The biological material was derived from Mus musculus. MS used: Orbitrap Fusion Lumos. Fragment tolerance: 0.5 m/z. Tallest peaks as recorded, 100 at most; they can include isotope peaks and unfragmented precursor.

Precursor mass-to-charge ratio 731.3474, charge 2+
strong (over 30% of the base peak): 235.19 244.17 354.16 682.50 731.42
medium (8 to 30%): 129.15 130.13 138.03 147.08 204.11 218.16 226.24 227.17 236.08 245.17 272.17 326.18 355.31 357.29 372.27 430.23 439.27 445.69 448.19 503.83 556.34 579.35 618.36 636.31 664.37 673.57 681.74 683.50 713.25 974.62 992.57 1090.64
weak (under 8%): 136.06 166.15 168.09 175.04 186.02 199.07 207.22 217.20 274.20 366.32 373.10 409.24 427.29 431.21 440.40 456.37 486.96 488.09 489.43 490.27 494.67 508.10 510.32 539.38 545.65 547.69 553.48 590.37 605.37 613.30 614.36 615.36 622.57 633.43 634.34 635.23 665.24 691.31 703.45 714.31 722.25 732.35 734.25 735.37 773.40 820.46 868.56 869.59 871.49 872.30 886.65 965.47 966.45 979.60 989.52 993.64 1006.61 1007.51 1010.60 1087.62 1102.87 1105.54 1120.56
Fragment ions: {"147.08": "y1 +K", "244.17": "y2 +P", "357.29": "y3 +L", "456.37": "y4 +V", "1090.64": "y10", "235.19": "b2 +HP", "372.27": "b3 +H", "613.30": "b6 +PGS", "503.83": "b9^2 +S[Phospho]PE", "1105.54": "b10 +V", "129.15": "y1-18", "226.24": "y2-18", "664.37": "y6-18", "992.57": "y10-98", "217.20": "b2-18", "218.16": "b2-17", "354.16": "b3-18", "1007.51": "b10-98", "1120.56": "b11-98", "207.22": "a2", "439.27": "b8^2 or y4-17", "355.31": "b3-18 isotope", "665.24": "y6-18 isotope"}
Shortlist:
#1 HPHPGSS[Phospho]PEVLPK | 90%
#2 HPHPGS[Phospho]SPEVLPK | 5%
Chemical formula: C62H97N18O21P | Theoretical neutral mass: 1460.6813 Da | Error: -0.7 ppm | Cleavages seen: 7 of 12 | Protein: Coiled-coil domain-containing protein 85A (Ccdc85a, Q5SP85) | Position in protein: 290-302 | Protein's organism: Mus musculus | Measured neutral mass: 1460.680 Da | Residues the ladder does not order: H1-P2, P4-S6, S7-E9